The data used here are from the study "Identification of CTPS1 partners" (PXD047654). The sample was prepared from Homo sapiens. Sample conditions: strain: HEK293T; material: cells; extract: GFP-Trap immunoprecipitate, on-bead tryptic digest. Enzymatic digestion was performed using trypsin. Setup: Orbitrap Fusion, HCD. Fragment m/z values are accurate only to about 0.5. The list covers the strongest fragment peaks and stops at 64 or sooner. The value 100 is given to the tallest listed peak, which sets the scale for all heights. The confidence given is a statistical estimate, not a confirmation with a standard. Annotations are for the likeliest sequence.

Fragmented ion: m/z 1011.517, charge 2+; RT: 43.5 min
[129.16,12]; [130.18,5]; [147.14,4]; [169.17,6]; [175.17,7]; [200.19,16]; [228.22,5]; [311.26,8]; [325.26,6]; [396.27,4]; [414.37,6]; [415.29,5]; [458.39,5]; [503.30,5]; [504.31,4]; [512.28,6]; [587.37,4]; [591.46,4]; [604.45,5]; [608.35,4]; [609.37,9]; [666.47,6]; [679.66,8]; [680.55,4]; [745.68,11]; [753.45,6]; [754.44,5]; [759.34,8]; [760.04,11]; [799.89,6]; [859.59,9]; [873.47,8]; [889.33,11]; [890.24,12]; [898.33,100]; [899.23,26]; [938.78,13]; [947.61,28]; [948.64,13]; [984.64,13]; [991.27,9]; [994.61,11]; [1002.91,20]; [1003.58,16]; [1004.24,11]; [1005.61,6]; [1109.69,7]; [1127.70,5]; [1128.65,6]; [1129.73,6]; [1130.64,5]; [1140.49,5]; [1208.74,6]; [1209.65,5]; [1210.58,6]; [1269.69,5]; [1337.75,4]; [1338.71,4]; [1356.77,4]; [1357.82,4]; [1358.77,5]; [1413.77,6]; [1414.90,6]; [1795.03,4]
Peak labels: 147.14 [y(1) +K], 512.28 [y(4) +PHM], 609.37 [y(5) +P], 666.47 [y(6) +G], 753.45 [y(7) +S], 1109.69 [y(10) +ARE], 1208.74 [y(11) +V], 1337.75 [y(12) +E], 799.89 [y(14)²⁺ +NF], 1795.03 [y(16) +PV], 898.33 [y(16)²⁺], 228.22 [b(2) +NL], 325.26 [b(3) +P], 984.64 [b(9)], 1269.69 [b(11) +RE], 1356.77 [b(12) +S], 1413.77 [b(13) +G], 938.78 [b(17)²⁺], 129.16 [y(1)-H2O], 591.46 [y(5)-H2O], 889.33 [y(16)-H2O²⁺], 200.19 [a(2)], 396.27 [a(4)], 1002.91 [parent-H2O²⁺], 1209.65 [y(11) isotope], 1357.82 [b(12) isotope], 1414.90 [b(13) isotope]
Leading candidate: NLPVNFEVARESGPPHMK, near certain, 99%
Calculated monoisotopic mass: 2021.0153 Da
Intensity explained: 49%
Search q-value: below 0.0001
Protein match: Double-stranded RNA-binding protein Staufen homolog 1 (STAU1, O95793)
Location: 197-214
Observed mass: 2021.019 Da